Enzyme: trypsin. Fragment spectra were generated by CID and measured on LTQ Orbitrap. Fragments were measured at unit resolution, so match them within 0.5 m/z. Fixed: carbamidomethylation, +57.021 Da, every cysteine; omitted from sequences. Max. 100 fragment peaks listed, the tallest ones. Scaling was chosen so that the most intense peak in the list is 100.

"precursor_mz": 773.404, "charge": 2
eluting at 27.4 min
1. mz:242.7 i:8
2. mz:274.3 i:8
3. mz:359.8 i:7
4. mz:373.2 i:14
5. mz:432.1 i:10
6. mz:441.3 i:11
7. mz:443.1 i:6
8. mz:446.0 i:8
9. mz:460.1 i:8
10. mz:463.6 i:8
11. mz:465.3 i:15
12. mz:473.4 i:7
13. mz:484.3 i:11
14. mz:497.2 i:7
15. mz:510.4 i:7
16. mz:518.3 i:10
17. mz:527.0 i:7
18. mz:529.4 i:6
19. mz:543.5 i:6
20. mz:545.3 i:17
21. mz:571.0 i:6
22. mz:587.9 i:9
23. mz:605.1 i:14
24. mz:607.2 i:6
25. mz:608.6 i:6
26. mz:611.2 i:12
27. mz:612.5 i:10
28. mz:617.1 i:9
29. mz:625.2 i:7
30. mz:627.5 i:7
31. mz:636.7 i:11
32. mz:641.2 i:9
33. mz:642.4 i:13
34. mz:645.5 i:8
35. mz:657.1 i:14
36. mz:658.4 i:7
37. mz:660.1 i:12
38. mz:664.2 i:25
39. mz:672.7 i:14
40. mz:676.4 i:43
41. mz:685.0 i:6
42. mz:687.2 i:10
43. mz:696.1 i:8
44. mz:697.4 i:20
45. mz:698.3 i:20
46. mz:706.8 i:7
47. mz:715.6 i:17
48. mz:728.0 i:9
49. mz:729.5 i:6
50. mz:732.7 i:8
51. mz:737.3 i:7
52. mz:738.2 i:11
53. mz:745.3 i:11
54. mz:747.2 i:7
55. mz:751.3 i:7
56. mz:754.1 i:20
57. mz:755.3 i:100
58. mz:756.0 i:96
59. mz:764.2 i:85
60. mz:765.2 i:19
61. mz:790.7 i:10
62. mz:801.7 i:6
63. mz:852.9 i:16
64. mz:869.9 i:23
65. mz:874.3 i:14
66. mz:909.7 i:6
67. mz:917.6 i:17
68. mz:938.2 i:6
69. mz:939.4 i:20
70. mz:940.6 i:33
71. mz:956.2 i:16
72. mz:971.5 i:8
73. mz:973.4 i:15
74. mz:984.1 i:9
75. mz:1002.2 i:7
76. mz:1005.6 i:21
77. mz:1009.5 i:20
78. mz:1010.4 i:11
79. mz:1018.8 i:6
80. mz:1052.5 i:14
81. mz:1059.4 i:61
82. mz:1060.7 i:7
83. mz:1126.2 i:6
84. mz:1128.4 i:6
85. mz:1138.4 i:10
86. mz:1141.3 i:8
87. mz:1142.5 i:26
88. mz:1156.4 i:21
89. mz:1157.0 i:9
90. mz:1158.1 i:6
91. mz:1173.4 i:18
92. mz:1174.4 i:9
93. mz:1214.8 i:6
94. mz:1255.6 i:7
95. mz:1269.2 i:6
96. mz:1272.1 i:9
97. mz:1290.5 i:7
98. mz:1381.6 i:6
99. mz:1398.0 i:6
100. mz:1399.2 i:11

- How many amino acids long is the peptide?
  The peptide has 14 residues.

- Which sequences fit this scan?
  CLVNGQVVSEAELK, probability 99%

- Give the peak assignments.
  373.2: b3, 443.1: y4-NH3, 460.1: y4, 527.0: b5-NH3, 636.7: y12 2+, 676.4: y6, 754.1: b7-NH3, 764.2: precursor-H2O 2+, 874.3: y8, 939.4: b9-H2O, 1059.4: y10, 1156.4: y11-NH3, 1173.4: y11, 1174.4: y11 13C, 1255.6: y12-NH3, 1381.6: b13-H2O

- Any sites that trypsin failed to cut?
  Zero.